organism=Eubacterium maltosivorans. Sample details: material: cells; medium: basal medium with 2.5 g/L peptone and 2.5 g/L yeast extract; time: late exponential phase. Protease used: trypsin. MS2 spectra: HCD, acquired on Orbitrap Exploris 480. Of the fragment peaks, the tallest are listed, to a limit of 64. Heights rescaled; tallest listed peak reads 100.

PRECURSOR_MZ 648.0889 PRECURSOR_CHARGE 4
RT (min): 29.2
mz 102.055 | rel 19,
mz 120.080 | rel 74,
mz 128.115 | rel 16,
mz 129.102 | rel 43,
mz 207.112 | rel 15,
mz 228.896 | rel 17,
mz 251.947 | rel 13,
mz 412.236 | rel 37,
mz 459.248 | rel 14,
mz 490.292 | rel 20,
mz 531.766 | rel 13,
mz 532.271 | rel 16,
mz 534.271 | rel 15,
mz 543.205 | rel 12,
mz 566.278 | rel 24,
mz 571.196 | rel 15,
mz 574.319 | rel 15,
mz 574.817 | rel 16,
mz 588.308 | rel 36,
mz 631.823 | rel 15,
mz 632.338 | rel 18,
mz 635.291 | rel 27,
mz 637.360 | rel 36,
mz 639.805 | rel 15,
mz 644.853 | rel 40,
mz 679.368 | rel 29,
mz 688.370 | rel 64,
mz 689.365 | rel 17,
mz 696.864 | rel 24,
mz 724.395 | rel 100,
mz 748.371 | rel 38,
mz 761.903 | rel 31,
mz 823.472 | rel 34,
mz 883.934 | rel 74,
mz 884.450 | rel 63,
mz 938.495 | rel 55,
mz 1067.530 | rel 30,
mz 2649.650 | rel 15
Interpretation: RPDHEIKGEIISFEDVSFNTKK - near certain, 99%
Mods: none; Theoretical neutral mass: 2588.3235 Da; Precursor mass error: +1.2 ppm; Intensity explained: 73%; Protein's organism: Eubacterium maltosivorans; Measured neutral mass: 2588.326 Da
Assignments: imm E = 102.055; imm F = 120.080; y(1)-H2O+ = 129.102; y(7)++ = 412.236; b(12)+++ = 459.248; y(4)+ = 490.292; b(9)++ = 531.766; b(9)++ iso1 = 532.271; y(9)++ = 534.271; b(10)++ = 588.308; b(5)+ = 635.291; y(5)+ = 637.360; b(11)++ = 644.853; b(12)-H2O++ = 679.368; b(12)++ = 688.370; y(6)+ = 724.395; b(6)+ = 748.371; b(13)++ = 761.903; y(7)+ = 823.472; b(15)++ = 883.934; y(8)+ = 938.495; y(9)+ = 1067.530